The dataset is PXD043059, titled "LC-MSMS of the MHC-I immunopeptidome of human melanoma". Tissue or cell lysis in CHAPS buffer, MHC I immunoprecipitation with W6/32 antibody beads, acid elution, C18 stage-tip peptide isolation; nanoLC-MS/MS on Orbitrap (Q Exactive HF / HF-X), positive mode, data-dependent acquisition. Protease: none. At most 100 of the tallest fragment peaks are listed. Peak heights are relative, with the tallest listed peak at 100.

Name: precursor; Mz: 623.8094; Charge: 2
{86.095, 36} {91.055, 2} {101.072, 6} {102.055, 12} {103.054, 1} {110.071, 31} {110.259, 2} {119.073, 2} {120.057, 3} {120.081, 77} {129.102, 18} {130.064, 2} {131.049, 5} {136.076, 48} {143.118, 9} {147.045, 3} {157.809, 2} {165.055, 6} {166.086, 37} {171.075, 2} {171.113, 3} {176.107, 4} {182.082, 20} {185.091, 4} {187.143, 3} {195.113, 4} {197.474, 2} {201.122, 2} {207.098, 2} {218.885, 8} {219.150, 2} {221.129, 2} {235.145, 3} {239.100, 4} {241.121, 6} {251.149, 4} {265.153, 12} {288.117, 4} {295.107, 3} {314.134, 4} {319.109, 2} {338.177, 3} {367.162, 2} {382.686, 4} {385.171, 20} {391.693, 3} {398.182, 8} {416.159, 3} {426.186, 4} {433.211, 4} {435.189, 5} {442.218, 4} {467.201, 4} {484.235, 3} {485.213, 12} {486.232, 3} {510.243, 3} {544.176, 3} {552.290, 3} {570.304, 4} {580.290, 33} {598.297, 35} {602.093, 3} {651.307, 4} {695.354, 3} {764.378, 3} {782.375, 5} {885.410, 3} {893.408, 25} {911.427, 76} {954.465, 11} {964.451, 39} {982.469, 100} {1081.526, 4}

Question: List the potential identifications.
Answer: PYHSLPSEAVF
Match confidence: high, 99%
Competing matches: n/a

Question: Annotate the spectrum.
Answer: 166.086 [y(1)], 265.153 [y(2)], 398.182 [b(3)], 485.213 [b(4)], 598.297 [b(5)], 695.354 [b(6)], 782.375 [b(7)], 391.693 [b(7)^2+], 911.427 [b(8)], 982.469 [b(9)], 1081.526 [b(10)], 467.201 [b(4)-H2O], 580.290 [b(5)-H2O], 764.378 [b(7)-H2O], 382.686 [b(7)-H2O^2+], 893.408 [b(8)-H2O], 964.451 [b(9)-H2O], 570.304 [a(5)], 954.465 [a(9)], 143.118 [AV-CO internal], 171.113 [AV internal], 185.091 [PS internal], 201.122 [SL internal], 288.117 [SEA internal], 314.134 [PSE internal], 385.171 [PSEA internal], 86.095 [imm(L/I)], 102.055 [imm(E)], 110.071 [imm(H)], 120.081 [imm(F)], 136.076 [imm(Y)]

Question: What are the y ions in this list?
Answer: y1 and y2.

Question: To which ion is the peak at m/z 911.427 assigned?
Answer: That's b(8) at m/z 911.427, in other words the first 8 residues (PYHSLPSE), charge 1+.

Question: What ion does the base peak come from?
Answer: m/z 982.469 corresponds to b(9), i.e. the first 9 residues (PYHSLPSEA), charge 1+.

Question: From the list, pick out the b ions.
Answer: b3, b4, b5, b6, b7, b8, b9 and b10.